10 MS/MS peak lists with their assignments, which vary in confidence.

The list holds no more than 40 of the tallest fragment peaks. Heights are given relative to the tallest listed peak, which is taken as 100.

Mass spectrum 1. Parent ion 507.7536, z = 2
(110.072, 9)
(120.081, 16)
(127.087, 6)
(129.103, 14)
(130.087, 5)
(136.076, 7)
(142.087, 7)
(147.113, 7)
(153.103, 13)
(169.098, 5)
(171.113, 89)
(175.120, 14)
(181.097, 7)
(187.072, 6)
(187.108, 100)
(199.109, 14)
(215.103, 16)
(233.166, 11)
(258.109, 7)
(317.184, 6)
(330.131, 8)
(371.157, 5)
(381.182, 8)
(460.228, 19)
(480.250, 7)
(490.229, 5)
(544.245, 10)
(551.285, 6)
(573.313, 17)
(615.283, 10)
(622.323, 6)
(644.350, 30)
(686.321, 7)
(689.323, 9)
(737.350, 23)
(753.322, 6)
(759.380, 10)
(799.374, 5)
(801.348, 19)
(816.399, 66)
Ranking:
1. [Acetyl]-GVGDAINNGR (0.75)
Fragment assignments: 171.11 [a2], 175.12 [y1], 181.10 [b2-H2O], 187.07 [int(DA)], 199.11 [b2], 371.16 [b4], 460.23 [y4], 573.31 [y5], 644.35 [y6], 759.38 [y7], 799.37 [y8-NH3], 816.40 [y8]

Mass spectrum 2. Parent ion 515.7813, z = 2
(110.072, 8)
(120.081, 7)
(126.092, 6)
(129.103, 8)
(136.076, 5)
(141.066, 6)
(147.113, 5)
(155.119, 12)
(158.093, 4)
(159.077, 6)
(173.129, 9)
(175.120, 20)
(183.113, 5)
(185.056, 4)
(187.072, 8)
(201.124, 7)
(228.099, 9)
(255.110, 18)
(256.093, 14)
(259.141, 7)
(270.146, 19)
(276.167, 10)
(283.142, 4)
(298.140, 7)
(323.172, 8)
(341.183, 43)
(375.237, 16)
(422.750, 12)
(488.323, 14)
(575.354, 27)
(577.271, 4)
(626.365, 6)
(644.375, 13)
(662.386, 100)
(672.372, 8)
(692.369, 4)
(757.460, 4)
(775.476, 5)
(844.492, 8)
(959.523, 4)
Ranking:
1. ADSLS[Dehydrated]SLVTR (0.55)
2. ADS[Dehydrated]LSSLVTR (0.30)
Organism: Homo sapiens
Fragment assignments (first sequence): 158.09 [y1-NH3], 159.08 [a2], 175.12 [y1], 187.07 [b2], 256.09 [b3-H2O], 259.14 [y2-NH3], 270.15 [int(SLS[Dehydrated])], 276.17 [y2], 375.24 [y3], 422.75 [y8++], 488.32 [y4], 575.35 [y5], 626.37 [y6-H2O], 644.38 [y6], 757.46 [y7], 844.49 [y8], 959.52 [y9]

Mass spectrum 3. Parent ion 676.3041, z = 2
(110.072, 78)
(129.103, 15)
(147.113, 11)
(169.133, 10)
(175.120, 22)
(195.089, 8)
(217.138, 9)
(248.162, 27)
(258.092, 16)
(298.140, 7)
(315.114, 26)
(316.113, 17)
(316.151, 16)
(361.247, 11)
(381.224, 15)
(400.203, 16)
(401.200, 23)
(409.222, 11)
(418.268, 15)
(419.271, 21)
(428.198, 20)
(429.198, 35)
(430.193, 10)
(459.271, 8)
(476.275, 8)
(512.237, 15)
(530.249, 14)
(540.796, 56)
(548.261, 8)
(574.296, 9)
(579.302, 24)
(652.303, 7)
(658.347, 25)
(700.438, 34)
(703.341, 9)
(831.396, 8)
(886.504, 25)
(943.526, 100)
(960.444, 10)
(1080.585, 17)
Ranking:
1. LMM[Oxidation]EQEN[Deamidated]GNLR (0.80)
2. LM[Oxidation]MEQEN[Deamidated]GNLR (0.10)
Organism: Homo sapiens
Fragment assignments (first sequence): 175.12 [y1], 217.14 [a2], 459.27 [y4], 574.30 [y5], 703.34 [y6], 831.40 [y7], 960.44 [y8]

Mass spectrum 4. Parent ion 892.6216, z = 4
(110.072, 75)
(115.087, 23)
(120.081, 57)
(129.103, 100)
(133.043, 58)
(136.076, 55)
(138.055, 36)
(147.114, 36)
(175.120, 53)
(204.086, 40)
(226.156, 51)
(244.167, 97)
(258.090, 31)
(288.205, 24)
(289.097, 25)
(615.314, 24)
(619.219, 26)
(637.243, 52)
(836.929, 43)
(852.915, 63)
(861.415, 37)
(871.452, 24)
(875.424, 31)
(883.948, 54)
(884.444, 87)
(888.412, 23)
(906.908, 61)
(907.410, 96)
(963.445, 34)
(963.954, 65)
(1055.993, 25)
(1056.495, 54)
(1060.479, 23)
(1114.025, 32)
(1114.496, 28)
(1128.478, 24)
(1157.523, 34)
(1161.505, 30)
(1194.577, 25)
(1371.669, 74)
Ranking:
1. FGGSC[Carbamidomethyl]QPC[Carbamidomethyl]SC[Carbamidomethyl]NSN[Deamidated]GQLGSC[Carbamidomethyl]HPLTGDC[Carbamidomethyl]INQEPK (0.60)
2. FGGSC[Carbamidomethyl]QPC[Carbamidomethyl]SC[Carbamidomethyl]NSNGQLGSC[Carbamidomethyl]HPLTGDC[Carbamidomethyl]INQEPK isolated at M+1 (0.15)
3. FGGSC[Carbamidomethyl]QPC[Carbamidomethyl]SC[Carbamidomethyl]N[Deamidated]SNGQLGSC[Carbamidomethyl]HPLTGDC[Carbamidomethyl]INQEPK (0.15)
Organism: Homo sapiens
Fragment assignments (first sequence): 110.07 [imm H], 120.08 [imm F], 129.10 [y1-H2O], 133.04 [imm C(cam)], 147.11 [y1], 226.16 [y2-H2O], 244.17 [y2], 615.31 [y5], 637.24 [b6], 906.91 [y16++], 907.41 [y16++ M+1], 963.45 [y17++], 963.95 [y17++ M+1], 1055.99 [y19++], 1056.50 [y19++ M+1], 1060.48 [y9], 1371.67 [y12]

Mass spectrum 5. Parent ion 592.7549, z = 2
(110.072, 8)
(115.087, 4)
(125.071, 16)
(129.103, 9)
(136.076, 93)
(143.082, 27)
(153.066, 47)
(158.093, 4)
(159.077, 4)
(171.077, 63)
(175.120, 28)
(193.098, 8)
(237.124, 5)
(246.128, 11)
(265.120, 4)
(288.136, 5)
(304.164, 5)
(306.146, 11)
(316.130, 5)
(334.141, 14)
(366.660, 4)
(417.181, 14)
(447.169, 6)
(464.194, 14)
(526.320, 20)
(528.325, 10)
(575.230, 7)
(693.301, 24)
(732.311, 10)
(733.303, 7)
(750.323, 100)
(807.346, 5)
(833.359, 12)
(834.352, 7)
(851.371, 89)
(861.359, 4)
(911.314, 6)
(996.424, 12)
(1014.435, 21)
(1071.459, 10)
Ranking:
1. [Acetyl]-AGYTGTQC[Carbamidomethyl]ER (0.90)
Organism: Homo sapiens
Fragment assignments: 136.08 [imm Y], 143.08 [a2], 153.07 [b2-H2O], 158.09 [y1-NH3], 159.08 [int(TG)], 171.08 [b2], 175.12 [y1], 237.12 [int(YT-CO)], 265.12 [int(YT)], 304.16 [y2], 306.15 [a3], 316.13 [b3-H2O], 334.14 [b3], 366.66 [y6-H2O++], 417.18 [b4-H2O], 447.17 [y3-NH3], 464.19 [y3], 575.23 [y4-NH3], 693.30 [y5], 732.31 [y6-H2O], 733.30 [y6-NH3], 750.32 [y6], 833.36 [y7-H2O], 834.35 [y7-NH3], 851.37 [y7], 996.42 [y8-H2O], 1014.44 [y8], 1071.46 [y9]

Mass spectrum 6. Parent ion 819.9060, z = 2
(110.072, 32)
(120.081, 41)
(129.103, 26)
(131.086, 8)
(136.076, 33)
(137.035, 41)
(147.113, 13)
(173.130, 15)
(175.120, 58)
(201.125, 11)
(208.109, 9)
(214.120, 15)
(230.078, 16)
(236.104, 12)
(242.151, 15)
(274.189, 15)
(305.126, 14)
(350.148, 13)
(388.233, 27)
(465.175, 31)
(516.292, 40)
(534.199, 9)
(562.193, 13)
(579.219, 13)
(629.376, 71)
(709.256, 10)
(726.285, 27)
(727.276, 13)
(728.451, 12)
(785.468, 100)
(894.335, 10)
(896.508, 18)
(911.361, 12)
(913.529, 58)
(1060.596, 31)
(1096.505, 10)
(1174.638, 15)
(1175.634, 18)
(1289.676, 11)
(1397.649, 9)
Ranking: none found

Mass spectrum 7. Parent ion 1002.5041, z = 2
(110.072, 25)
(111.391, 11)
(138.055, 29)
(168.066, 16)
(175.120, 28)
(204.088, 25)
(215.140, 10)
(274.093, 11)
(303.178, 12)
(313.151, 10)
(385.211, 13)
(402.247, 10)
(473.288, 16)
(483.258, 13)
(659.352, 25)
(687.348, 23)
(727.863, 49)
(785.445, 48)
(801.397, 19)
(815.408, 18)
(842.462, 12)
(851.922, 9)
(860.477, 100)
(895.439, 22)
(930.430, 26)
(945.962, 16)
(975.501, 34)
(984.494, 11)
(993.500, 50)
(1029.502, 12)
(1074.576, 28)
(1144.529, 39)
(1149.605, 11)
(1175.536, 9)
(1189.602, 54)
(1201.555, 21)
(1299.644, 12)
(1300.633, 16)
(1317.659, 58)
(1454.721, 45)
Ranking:
1. ITSTFHQDVDGW[Oxidation]KAVQR (0.70)
Fragment assignments: 110.07 [imm H], 175.12 [y1], 215.14 [b2], 303.18 [y2], 385.21 [b4-H2O], 402.25 [y3], 473.29 [y4], 659.35 [a6], 687.35 [b6], 727.86 [y12++], 801.40 [y13++], 815.41 [b7], 851.92 [y14++], 860.48 [y7], 895.44 [y15++], 930.43 [b8], 945.96 [y16++], 975.50 [y8], 993.50 [p-H2O++], 1029.50 [b9], 1074.58 [y9], 1144.53 [b10], 1189.60 [y10], 1201.56 [b11], 1299.64 [y11-H2O], 1300.63 [y11-NH3], 1317.66 [y11], 1454.72 [y12]

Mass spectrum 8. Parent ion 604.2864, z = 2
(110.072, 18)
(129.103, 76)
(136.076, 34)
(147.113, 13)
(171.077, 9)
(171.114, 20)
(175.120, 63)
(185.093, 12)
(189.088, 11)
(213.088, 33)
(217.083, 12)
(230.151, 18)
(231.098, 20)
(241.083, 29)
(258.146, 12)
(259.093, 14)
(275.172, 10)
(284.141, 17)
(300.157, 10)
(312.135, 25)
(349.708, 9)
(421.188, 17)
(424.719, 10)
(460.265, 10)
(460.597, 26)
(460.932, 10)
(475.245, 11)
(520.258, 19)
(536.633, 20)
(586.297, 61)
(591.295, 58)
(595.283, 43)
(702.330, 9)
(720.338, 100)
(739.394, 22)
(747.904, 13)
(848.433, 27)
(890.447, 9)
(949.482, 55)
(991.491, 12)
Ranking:
1. [Acetyl]-SETKEAVMDR (0.90)
Organism: Homo sapiens
Fragment assignments: 171.11 [int(AV)], 175.12 [y1], 230.15 [int(TK)], 231.10 [a2], 241.08 [b2-H2O], 258.15 [int(KE)], 259.09 [b2], 300.16 [int(EAV)], 421.19 [y3], 424.72 [y7++], 475.25 [y8++], 520.26 [y4], 591.30 [y5], 595.28 [p-H2O++], 702.33 [y6-H2O], 720.34 [y6], 848.43 [y7], 949.48 [y8]

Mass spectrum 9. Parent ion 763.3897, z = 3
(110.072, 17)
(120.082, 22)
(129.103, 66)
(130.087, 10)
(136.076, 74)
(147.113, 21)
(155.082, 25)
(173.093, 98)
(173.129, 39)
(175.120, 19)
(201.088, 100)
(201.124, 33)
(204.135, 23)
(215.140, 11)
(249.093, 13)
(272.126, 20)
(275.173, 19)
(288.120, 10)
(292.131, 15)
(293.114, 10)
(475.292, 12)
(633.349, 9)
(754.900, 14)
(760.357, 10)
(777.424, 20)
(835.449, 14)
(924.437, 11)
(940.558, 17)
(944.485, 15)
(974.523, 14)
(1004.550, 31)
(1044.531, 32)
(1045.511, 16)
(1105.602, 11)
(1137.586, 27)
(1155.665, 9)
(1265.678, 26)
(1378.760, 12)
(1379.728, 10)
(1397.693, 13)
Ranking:
1. M[Oxidation]TLDTLSIYETPSM[Oxidation]GLLDKK (0.35)
Fragment assignments: 129.10 [y1-H2O], 130.09 [y1-NH3], 136.08 [imm Y], 147.11 [y1], 249.09 [b2], 760.36 [b7-H2O], 1004.55 [y9], 1105.60 [y10], 1397.69 [y12]

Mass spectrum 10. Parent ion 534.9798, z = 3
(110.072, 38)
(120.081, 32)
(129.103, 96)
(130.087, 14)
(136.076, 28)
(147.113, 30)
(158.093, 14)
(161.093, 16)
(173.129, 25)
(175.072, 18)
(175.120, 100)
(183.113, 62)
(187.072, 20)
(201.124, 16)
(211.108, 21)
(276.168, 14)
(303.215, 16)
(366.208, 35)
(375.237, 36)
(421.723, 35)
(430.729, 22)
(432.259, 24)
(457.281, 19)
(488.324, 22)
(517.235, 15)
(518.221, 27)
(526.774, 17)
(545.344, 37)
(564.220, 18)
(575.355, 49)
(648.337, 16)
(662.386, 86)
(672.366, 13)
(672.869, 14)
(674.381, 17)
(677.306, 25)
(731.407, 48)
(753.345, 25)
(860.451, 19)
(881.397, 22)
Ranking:
1. IK[Carbamidomethyl]QKADSLSSLVTR (0.15)
2. IKQK[Carbamidomethyl]ADSLSSLVTR (0.15)
Fragment assignments (first sequence): 158.09 [y1-NH3], 175.12 [y1], 276.17 [y2], 375.24 [y3], 488.32 [y4], 575.36 [y5], 662.39 [y6]

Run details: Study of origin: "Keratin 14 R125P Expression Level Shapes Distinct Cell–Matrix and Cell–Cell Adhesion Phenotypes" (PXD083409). The sample analysed here came from Homo sapiens. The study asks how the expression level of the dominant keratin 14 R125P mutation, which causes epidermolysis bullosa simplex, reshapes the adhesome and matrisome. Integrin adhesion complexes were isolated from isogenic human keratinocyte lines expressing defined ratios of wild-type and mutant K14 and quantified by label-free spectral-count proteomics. Enzymatic digestion was performed using trypsin. Instrument used: Q Exactive HF.